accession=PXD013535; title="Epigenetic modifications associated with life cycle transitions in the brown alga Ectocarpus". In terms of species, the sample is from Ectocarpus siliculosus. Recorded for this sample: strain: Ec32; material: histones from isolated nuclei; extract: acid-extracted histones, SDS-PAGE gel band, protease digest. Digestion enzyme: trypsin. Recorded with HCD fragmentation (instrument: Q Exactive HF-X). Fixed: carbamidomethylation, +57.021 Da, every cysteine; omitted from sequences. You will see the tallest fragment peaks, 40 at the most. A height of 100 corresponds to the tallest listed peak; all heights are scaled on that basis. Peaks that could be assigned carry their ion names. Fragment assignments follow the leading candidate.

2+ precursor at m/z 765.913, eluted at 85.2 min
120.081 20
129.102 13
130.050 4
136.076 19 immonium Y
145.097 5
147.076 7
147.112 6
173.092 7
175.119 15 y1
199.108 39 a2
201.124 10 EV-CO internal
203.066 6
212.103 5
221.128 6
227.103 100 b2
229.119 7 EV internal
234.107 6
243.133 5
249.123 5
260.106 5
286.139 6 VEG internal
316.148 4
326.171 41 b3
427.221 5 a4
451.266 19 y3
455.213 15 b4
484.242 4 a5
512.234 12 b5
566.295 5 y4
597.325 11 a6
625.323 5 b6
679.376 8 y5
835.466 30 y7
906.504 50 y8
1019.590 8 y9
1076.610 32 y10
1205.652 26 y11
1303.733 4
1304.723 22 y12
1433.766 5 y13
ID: PEVEGIAGVLDLYR - 0.99
Calculated monoisotopic mass: 1529.8090 Da; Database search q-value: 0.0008; Precursor neutral mass: 1529.811 Da; Peptide ends: one end was not made by the enzyme; Residues whose order the peaks leave open: G8-V9, L12-Y13